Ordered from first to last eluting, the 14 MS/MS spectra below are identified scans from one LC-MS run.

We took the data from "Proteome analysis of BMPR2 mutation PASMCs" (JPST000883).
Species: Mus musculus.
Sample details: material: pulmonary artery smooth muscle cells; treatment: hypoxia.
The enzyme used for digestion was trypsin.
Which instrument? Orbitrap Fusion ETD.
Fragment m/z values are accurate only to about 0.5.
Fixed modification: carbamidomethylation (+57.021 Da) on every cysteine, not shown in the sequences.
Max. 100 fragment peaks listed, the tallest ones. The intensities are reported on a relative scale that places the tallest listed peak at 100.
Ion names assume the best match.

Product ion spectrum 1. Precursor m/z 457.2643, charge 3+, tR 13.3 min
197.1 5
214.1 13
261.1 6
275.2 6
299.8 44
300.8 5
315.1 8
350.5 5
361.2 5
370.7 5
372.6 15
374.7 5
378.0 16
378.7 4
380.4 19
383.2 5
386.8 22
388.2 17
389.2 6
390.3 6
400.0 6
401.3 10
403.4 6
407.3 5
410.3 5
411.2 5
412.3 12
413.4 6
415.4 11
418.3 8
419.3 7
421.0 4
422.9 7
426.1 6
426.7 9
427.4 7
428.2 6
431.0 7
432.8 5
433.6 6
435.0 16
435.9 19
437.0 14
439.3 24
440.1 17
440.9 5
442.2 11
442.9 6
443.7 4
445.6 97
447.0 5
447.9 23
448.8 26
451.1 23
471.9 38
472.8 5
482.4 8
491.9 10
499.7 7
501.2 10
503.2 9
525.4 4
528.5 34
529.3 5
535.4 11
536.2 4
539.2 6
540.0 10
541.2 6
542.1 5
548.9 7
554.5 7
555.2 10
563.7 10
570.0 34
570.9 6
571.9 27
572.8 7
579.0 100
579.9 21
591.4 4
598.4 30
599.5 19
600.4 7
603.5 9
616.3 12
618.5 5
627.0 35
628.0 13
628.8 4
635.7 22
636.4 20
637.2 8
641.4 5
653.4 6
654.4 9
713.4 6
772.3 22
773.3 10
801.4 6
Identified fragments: 299.8 is b(6)(2+) or y(6)(2+), 471.9 is y(10)(2+), 528.5 is y(11)(2+), 598.4 is y(6) or b(6), 386.8 is y(8)(2+) or b(8)(2+), 772.3 is y(8) or b(8), 501.2 is y(5), 315.1 is b(3)
Putative IDs: {"RTGLGLSSPTGPVK": "probable, 85%", "something else": "outside chance, 15%"}
PTMs: none | Elemental formula: C59H104N18O19 | Monoisotopic mass: 1368.7725 Da | Species: Mus musculus | Order not shown by the fragments: R1-G3, G5-P9, T10-K14

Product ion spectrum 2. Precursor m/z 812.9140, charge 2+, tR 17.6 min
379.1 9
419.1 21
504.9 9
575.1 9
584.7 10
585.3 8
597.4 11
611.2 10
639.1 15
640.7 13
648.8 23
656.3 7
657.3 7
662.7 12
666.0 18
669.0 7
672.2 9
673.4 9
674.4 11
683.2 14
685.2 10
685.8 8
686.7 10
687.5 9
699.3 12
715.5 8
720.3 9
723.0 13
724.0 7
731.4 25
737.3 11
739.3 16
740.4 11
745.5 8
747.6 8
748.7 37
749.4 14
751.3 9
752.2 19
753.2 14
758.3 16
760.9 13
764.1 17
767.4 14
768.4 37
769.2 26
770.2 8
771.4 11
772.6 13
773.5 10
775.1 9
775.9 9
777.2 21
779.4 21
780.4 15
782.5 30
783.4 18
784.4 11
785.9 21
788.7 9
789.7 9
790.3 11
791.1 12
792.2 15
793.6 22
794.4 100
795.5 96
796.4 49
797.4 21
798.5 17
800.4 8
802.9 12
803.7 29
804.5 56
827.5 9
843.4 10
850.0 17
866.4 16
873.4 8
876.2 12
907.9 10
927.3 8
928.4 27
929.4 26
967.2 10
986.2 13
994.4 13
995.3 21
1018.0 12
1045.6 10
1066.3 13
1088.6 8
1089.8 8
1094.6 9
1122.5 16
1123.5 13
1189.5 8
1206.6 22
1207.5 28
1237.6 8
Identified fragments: 1206.6 is y(11), 419.1 is b(3), 752.2 is b(6), 866.4 is b(7), 1122.5 is b(10), 639.1 is b(5), 994.4 is b(8), 1123.5 is b(10) isotope, 611.2 is a(5), 873.4 is y(8)
Putative IDs: {"RFDGYLNQGANNKK": "probable, 90%"}
PTMs: none | Elemental formula: C70H109N23O22 | Monoisotopic mass: 1623.8118 Da | Species: Mus musculus | Order not shown by the fragments: R1-D3, G4-Y5, G9-A10, N11-K14

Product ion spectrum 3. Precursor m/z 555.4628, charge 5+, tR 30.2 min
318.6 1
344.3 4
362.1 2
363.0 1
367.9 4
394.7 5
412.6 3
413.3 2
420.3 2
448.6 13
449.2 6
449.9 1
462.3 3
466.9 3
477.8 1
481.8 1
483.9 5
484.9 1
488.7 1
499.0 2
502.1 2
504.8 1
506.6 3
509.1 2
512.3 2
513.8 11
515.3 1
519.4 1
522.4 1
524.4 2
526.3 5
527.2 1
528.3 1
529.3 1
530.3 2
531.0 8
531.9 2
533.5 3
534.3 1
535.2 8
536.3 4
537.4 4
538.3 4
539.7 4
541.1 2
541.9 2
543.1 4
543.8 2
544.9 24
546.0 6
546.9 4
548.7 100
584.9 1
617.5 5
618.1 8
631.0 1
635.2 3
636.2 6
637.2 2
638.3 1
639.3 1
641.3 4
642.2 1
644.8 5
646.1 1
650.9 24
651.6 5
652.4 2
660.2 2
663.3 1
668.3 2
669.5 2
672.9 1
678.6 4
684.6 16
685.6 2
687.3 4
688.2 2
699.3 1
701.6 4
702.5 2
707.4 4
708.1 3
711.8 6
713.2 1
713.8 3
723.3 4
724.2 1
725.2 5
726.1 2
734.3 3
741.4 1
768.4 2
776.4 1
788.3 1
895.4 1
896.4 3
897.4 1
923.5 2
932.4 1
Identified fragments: 548.7 is y(10)(2+), 650.9 is b(18)(3+), 684.6 is b(19)(3+), 448.6 is b(12)(3+), 618.1 is b(17)(3+) or y(5)-H2O, 535.2 is y(4), 636.2 is y(5), 723.3 is y(6), 635.2 is b(6), 637.2 is y(5) isotope, 724.2 is y(6) isotope
Putative IDs: {"SLSHLPLHSNKEDGYDGVTSTDNMR": "secure, 99%"}
PTMs: none | Elemental formula: C115H181N35O43S | Monoisotopic mass: 2772.2773 Da | Species: Mus musculus | Order not shown by the fragments: S1-P6, L7-E12, D13-Y15, D16-V18, D22-R25

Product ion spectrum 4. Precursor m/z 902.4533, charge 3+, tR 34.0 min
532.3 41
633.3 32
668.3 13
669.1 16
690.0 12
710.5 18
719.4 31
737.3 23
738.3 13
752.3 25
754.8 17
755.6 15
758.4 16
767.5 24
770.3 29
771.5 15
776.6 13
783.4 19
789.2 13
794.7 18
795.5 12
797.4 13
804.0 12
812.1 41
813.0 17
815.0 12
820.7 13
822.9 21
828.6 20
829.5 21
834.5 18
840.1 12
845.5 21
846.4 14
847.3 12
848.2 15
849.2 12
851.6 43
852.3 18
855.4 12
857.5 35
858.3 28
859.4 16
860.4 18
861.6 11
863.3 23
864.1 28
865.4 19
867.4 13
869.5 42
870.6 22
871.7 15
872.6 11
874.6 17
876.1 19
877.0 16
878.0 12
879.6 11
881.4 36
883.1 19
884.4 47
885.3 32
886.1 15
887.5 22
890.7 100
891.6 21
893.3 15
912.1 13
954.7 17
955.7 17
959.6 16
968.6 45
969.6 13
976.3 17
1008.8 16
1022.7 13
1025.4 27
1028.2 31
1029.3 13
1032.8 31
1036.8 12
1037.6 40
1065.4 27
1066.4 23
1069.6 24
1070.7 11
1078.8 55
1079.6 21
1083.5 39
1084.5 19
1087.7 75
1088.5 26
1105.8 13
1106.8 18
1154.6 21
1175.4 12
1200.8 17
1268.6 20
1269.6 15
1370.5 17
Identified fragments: 1087.7 is b(19)(2+), 1078.8 is b(19)-H2O(2+), 968.6 is b(17)(2+) or y(9), 869.5 is b(15)(2+) or y(8), 812.1 is y(15)(2+), 532.3 is y(5), 1083.5 is b(9), 633.3 is y(6), 719.4 is b(12)(2+), 1032.8 is y(19)(2+), 1028.2 is b(18)-H2O(2+), 770.3 is y(7), 737.3 is b(6)-H2O, 1154.6 is y(11), 1268.6 is y(12), 1084.5 is b(9) isotope, 1200.8 is b(21)(2+), 771.5 is y(7) isotope, 1269.6 is y(12) isotope, 776.6 is b(13)(2+), 738.3 is b(6)-H2O isotope, 912.1 is y(17)(2+)
Putative IDs: {"EVEHFLKAEPEKNGEVVHTPETSV": "secure, 99%"}
PTMs: none | Elemental formula: C119H185N31O41 | Monoisotopic mass: 2704.3344 Da | Species: Mus musculus | Order not shown by the fragments: E1-F5, L6-K7, A8-E9, P10-K12, G14-V17, P20-E21, T22-V24

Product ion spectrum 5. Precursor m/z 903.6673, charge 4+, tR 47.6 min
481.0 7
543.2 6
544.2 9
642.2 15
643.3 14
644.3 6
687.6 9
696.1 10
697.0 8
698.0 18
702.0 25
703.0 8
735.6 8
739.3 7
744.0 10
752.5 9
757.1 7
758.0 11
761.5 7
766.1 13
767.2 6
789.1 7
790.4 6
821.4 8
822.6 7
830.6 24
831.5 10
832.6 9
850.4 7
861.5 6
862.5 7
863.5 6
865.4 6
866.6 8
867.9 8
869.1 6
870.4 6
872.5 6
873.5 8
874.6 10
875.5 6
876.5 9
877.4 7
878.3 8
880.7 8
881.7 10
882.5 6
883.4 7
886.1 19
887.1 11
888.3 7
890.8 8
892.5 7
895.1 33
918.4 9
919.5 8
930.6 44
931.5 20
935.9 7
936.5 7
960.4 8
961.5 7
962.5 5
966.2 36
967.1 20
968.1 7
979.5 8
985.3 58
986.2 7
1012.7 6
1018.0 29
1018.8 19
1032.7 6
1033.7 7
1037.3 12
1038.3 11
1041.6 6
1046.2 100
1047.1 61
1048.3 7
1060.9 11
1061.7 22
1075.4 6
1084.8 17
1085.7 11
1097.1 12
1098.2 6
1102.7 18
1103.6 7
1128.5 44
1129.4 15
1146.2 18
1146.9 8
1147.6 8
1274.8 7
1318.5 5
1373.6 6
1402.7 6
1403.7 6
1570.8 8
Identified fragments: 1046.2 is y(19)(2+), 930.6 is y(17)(2+), 1128.5 is y(30)(3+), 966.2 is y(18)(2+), 895.1 is y(16)(2+), 1018.0 is y(27)(3+), 702.0 is y(13)(2+), 830.6 is y(15)(2+), 886.1 is y(16)-H2O(2+), 1102.7 is y(20)(2+), 698.0 is y(19)(3+), 1146.2 is y(21)(2+), 1084.8 is y(29)(3+), 642.2 is b(6)-H2O, 766.1 is y(14)(2+), 1060.9 is y(28)(3+), 918.4 is b(8)-H2O, 544.2 is b(5)-NH3, 960.4 is y(9), 936.5 is b(8), 543.2 is b(5)-H2O, 1402.7 is y(13), 1403.7 is y(13) isotope, 1041.6 is b(18)(2+), 1075.4 is y(10)
Putative IDs: {"QTMAEVFEKEQSICAAEEQPTEDGQSDANKIK": "secure, 99%"}
PTMs: only the fixed ones | Elemental formula: C149H239N41O59S2 | Monoisotopic mass: 3610.6403 Da | Species: Mus musculus | Order not shown by the fragments: Q1-T2, V6-E8, K9-Q11, P20-E22, G24-K32

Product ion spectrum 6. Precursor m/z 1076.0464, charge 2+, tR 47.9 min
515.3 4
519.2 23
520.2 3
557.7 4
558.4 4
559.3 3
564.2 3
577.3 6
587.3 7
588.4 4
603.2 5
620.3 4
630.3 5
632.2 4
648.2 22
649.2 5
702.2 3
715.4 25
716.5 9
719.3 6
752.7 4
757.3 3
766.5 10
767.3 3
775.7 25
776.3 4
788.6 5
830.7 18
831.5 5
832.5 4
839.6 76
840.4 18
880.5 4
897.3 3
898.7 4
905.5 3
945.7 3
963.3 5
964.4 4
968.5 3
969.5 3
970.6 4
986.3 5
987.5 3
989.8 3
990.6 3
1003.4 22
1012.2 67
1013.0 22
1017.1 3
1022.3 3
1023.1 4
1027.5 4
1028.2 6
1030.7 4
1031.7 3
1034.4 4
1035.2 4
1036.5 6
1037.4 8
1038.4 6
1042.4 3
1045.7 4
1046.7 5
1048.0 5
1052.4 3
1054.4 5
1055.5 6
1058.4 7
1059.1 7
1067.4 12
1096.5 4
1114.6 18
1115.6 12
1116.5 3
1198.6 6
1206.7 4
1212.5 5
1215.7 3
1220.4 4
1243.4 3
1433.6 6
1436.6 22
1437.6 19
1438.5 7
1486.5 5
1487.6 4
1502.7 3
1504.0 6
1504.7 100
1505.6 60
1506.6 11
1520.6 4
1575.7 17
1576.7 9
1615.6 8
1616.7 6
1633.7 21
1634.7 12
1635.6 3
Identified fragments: 839.6 is y(15)(2+), 715.4 is y(6), 1436.6 is b(14), 1437.6 is b(14) isotope, 830.7 is y(7) or y(15)-H2O(2+), 1114.6 is y(10), 1115.6 is y(10) isotope, 716.5 is y(6) isotope, 1037.4 is b(10), 1038.4 is b(10) isotope, 603.2 is b(6)-H2O, 515.3 is y(4), 1096.5 is y(10)-H2O, 757.3 is b(8)-H2O
Putative IDs: {"GTVTDFPGFDGRADAEVLRK": "probable, 90%"}
PTMs: none | Elemental formula: C94H147N27O31 | Monoisotopic mass: 2150.0756 Da | Species: Mus musculus | Order not shown by the fragments: G1-D5, F6-D10, G11-D14, A15-E16, V17-K20

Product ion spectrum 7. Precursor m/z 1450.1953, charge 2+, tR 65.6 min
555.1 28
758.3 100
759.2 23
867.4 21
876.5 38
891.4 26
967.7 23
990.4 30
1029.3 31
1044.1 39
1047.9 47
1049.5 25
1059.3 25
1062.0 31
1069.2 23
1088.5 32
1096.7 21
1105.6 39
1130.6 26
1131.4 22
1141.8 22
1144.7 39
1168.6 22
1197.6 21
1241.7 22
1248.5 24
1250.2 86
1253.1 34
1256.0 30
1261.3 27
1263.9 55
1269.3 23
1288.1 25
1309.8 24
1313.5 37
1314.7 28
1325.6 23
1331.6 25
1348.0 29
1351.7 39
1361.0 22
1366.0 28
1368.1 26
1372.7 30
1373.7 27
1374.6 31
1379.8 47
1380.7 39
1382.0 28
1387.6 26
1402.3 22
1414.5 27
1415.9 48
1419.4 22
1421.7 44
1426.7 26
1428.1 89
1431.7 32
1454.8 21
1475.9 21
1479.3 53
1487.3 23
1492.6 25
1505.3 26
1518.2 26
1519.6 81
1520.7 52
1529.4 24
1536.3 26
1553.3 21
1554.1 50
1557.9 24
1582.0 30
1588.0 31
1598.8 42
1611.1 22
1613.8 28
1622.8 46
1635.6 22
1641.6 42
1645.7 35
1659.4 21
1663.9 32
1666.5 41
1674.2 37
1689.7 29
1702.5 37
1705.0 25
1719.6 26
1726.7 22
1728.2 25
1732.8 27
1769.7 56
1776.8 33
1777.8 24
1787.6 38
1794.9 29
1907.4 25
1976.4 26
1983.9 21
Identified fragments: 758.3 is b(7), 1250.2 is y(20)(2+), 1519.6 is y(12), 1769.7 is b(15), 1520.7 is y(12) isotope, 1105.6 is b(10), 1088.5 is b(10)-NH3, 1029.3 is y(8), 1372.7 is y(11), 1794.9 is y(14), 1373.7 is y(11) isotope, 1130.6 is y(9), 1248.5 is b(11)-NH3, 759.2 is b(7) isotope
Putative IDs: {"LATDKNDPHLCDFIETYYLSEQVK": "probable, 90%"}
PTMs: only the fixed ones | Elemental formula: C129H195N31O43S | Monoisotopic mass: 2898.3746 Da | Species: Mus musculus | Order not shown by the fragments: L1-D4, K5-D7, P8-L10, C11-D12, I14-E15, Y17-K24

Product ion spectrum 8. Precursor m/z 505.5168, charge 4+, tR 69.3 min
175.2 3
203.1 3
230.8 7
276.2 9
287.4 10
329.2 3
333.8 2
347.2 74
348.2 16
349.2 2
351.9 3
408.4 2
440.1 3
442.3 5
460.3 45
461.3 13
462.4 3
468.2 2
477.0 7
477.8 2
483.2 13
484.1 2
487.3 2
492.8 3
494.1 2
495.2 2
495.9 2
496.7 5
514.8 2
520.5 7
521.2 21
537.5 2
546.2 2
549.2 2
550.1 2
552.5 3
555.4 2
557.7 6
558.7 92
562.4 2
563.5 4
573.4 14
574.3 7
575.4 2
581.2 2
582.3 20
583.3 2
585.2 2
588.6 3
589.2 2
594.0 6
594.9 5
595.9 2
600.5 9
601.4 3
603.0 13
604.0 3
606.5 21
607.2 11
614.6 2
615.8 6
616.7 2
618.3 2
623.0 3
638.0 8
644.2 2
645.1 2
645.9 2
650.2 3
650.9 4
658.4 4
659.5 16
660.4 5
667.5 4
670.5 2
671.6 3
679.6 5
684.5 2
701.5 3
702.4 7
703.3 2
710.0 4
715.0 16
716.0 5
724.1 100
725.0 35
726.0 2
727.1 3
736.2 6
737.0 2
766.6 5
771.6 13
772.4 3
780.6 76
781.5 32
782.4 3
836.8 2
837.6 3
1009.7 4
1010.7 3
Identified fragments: 724.1 is b(14)(2+), 780.6 is y(14)(2+) or b(15)(2+), 347.2 is y(3), 460.3 is y(4), 606.5 is y(17)(3+), 715.0 is b(14)-H2O(2+), 659.5 is b(13)(2+), 573.4 is y(5), 603.0 is b(12)(2+), 461.3 is y(4) isotope, 771.6 is b(15)-H2O(2+) or y(14)-H2O(2+), 287.4 is y(5)(2+), 276.2 is y(2), 702.4 is y(6), 329.2 is y(3)-H2O, 203.1 is b(2), 701.5 is y(12)(2+), 703.3 is y(6) isotope, 684.5 is y(6)-H2O, 618.3 is b(7)
Putative IDs: {"AMEGAGTDEKTLIEILATR": "secure, 99%"}
PTMs: none | Elemental formula: C85H147N23O31S | Monoisotopic mass: 2018.0354 Da | Order not shown by the fragments: A1-M2, E3-T7, D8-L12, T18-R19

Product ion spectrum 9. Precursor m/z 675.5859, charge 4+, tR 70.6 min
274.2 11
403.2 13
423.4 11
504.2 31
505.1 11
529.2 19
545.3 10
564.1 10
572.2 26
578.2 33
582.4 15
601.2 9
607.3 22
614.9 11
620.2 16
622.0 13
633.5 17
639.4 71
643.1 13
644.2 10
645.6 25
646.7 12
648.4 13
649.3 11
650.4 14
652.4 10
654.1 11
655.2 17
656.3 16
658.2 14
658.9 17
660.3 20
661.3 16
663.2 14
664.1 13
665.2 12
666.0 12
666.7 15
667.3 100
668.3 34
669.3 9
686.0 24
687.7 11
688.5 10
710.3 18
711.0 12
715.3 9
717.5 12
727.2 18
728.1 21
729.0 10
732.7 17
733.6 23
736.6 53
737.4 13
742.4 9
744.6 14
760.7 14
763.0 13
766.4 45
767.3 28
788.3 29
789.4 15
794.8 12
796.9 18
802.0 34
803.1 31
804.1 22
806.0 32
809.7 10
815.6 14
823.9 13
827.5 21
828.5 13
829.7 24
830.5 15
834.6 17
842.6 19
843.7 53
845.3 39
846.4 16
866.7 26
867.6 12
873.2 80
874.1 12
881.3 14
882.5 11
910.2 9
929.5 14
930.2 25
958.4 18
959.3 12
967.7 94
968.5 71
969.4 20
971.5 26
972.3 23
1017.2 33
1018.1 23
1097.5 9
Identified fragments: 667.3 is y(5), 967.7 is b(17)(2+), 873.2 is y(15)(2+), 736.6 is b(13)(2+), 766.4 is y(6), 668.3 is y(5) isotope, 802.0 is b(14)(2+), 578.2 is b(15)(3+), 1017.2 is b(18)(2+), 504.2 is y(4), 767.3 is y(6) isotope, 866.7 is b(15)(2+), 829.7 is y(14)(2+), 686.0 is b(12)(2+), 827.5 is b(7), 881.3 is y(7), 403.2 is y(3), 622.0 is b(11)(2+), 828.5 is b(7) isotope, 505.1 is y(4) isotope, 274.2 is y(2), 1097.5 is y(9), 910.2 is b(16)(2+)
Putative IDs: {"ERDIEALKSSLQTMESDVYTEVR": "secure, 99%"}
PTMs: none | Elemental formula: C113H187N31O43S | Monoisotopic mass: 2698.3120 Da | Species: Mus musculus | Order not shown by the fragments: E1-L7, S10-L11, V22-R23

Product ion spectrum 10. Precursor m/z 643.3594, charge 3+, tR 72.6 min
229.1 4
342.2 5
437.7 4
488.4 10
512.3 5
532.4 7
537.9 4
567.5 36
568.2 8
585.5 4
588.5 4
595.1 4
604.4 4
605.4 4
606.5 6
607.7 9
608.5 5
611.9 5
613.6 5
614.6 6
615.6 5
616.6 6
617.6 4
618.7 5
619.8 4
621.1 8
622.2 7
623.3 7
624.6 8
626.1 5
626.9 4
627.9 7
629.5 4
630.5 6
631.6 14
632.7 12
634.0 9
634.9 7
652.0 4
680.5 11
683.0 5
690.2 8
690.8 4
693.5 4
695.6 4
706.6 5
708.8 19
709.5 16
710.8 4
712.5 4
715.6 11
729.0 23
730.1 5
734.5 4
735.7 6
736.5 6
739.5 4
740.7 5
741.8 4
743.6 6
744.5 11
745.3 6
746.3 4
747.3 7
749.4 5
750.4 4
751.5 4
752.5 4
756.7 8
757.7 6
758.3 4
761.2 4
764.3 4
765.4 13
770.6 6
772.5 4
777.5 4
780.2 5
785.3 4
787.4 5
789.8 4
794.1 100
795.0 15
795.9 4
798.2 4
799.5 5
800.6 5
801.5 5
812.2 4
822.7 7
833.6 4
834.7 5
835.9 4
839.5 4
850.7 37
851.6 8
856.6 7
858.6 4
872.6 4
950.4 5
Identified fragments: 794.1 is y(14)(2+), 850.7 is y(15)(2+), 567.5 is y(15)(3+) or b(11)-H2O(2+), 708.8 is y(12)(2+), 765.4 is y(13)(2+), 488.4 is y(8)(2+), 342.2 is b(3), 512.3 is b(5), 777.5 is y(6), 229.1 is b(2)
Putative IDs: {"DLIGIDNLVTPGREFIR": "secure, 99%"}
PTMs: none | Elemental formula: C86H142N24O26 | Monoisotopic mass: 1927.0527 Da | Species: Mus musculus | Order not shown by the fragments: D1-L2, D6-V9, T10-P11, G12-R17

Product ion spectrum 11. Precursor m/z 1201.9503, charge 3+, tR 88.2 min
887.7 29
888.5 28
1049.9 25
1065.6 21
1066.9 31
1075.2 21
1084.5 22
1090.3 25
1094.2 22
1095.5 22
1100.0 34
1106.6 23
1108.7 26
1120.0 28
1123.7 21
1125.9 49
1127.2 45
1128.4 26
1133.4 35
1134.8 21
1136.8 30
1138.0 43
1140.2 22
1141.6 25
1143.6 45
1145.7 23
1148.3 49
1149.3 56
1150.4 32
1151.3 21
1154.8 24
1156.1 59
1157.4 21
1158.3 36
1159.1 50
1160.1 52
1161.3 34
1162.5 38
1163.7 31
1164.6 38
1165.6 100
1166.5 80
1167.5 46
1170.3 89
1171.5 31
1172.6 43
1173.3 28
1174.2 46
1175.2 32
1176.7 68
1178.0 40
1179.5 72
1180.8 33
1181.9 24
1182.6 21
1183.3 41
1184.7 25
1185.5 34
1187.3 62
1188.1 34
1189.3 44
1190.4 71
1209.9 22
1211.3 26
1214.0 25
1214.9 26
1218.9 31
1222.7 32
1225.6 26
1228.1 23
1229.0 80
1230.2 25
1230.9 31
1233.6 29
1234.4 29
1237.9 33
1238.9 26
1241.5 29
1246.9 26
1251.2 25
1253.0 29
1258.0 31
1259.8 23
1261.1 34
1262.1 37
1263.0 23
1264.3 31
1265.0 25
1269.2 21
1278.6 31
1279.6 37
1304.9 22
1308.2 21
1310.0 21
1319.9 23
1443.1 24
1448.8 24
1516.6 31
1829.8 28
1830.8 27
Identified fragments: 1165.6 is y(10), 1166.5 is y(10) isotope, 1164.6 is y(31)(3+), 1261.1 is y(22)(2+), 1278.6 is y(11), 1516.6 is y(26)(2+), 887.7 is y(8) or y(16)(2+), 1829.8 is b(16), 1830.8 is b(16) isotope, 1211.3 is b(22)-H2O(2+), 1154.8 is b(21)-H2O(2+), 1448.8 is y(13), 1443.1 is y(25)(2+), 1304.9 is y(23)(2+), 1065.6 is y(19)(2+) or b(10)-H2O
Putative IDs: {"ISATSIFFESMPYKLNPQTGLIDYDQLALTAR": "probable, 90%"}
PTMs: none | Elemental formula: C164H255N39O50S | Monoisotopic mass: 3602.8331 Da | Species: Mus musculus | Order not shown by the fragments: S2-I6, F8-E9, M11-N16, P17-T19, G20-L21, D23-R32

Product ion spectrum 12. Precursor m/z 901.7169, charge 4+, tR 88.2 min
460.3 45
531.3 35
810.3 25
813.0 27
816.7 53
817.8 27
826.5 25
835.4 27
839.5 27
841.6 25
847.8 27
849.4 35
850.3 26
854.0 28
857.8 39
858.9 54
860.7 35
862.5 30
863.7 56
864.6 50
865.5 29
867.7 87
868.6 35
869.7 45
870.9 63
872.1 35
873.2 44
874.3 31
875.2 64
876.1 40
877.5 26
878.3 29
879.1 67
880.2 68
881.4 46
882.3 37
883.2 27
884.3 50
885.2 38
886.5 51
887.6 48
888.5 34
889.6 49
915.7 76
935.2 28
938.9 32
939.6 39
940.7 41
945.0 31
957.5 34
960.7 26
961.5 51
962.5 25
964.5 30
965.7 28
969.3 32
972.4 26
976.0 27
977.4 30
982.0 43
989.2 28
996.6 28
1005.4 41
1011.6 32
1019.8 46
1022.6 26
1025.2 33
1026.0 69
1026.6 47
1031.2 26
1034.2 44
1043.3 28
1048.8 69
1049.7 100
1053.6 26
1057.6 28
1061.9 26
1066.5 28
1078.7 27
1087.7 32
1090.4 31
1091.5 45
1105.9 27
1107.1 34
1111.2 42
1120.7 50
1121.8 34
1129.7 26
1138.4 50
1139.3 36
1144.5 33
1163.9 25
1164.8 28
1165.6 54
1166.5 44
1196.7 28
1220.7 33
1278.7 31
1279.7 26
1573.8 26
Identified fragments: 915.7 is b(16)(2+), 1165.6 is y(10), 460.3 is y(4) or b(5), 1166.5 is y(10) isotope, 531.3 is y(5), 1107.1 is b(20)(2+), 1011.6 is y(26)(3+), 945.0 is y(17)(2+), 1278.7 is y(11), 996.6 is b(9), 1196.7 is b(11)-H2O, 839.5 is y(15)(2+) or a(8), 1078.7 is b(19)(2+), 1279.7 is y(11) isotope, 1163.9 is b(21)(2+)
Putative IDs: {"ISATSIFFESMPYKLNPQTGLIDYDQLALTAR": "probable, 90%"}
PTMs: none | Elemental formula: C164H255N39O50S | Monoisotopic mass: 3602.8331 Da | Species: Mus musculus | Order not shown by the fragments: I1-I6, F7-E9, S10-L15, P17-T19, D23-L27, A28-R32

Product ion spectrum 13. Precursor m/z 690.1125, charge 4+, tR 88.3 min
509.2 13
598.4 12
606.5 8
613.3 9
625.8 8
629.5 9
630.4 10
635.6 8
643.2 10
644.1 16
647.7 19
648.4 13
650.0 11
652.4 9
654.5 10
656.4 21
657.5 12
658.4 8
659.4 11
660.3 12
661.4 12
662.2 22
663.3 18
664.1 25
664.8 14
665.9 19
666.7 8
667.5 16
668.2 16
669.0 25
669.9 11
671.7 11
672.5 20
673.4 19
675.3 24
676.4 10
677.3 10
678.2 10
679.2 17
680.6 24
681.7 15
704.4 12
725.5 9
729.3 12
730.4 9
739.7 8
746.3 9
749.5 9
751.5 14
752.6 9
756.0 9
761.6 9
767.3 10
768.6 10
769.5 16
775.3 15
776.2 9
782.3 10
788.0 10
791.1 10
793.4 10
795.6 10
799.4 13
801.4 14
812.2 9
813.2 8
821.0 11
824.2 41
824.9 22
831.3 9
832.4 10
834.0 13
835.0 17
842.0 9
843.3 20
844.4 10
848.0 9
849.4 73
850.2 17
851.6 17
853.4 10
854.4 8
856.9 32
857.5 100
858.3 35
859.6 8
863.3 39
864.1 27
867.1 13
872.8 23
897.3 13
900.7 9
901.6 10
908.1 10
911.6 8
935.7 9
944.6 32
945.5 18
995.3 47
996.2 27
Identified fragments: 995.3 is y(16)(2+), 863.3 is y(22)(3+), 944.6 is y(15)(2+), 656.4 is b(7), 769.5 is b(8)
Putative IDs: {"AVVGEEALTSDDLLYLEFLQKFEK": "probable, 90%"}
PTMs: none | Elemental formula: C127H197N27O41 | Monoisotopic mass: 2756.4160 Da | Species: Mus musculus | Order not shown by the fragments: A1-V2, V3-A7, S10-K24

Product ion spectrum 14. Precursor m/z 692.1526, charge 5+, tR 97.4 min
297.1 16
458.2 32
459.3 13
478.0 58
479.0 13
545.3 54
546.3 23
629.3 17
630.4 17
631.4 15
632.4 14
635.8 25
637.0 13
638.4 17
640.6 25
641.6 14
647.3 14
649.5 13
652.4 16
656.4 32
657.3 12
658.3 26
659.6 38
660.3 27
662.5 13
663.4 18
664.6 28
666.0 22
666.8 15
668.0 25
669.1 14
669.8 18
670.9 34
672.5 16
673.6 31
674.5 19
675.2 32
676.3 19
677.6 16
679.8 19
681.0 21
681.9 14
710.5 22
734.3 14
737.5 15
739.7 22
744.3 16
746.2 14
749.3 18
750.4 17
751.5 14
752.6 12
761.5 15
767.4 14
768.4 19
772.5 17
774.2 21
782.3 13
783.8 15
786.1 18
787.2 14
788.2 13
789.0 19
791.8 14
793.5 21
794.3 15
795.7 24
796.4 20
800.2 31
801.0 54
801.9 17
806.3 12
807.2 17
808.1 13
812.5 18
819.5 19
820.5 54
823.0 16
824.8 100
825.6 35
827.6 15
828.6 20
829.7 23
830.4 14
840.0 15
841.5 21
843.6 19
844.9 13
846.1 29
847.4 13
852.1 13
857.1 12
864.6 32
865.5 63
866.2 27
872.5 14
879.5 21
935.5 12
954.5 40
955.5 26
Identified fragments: 478.0 is y(9)(2+), 545.3 is y(5), 801.0 is y(15)(2+), 820.5 is b(9)-H2O, 954.5 is y(9), 458.2 is y(4), 955.5 is y(9) isotope, 658.3 is y(6), 546.3 is y(5) isotope, 828.6 is b(17)(2+), 638.4 is b(7), 767.4 is b(8), 459.3 is y(4) isotope
Putative IDs: {"AATAPLLEAVDNLSAFASNPEFSSVPAQISPEGR": "probable, 90%"}
PTMs: none | Elemental formula: C152H238N40O52 | Monoisotopic mass: 3455.7209 Da | Species: Mus musculus | Order not shown by the fragments: A1-L7, A9-A17, S18-N19, P20-V25, P26-Q28, P31-R34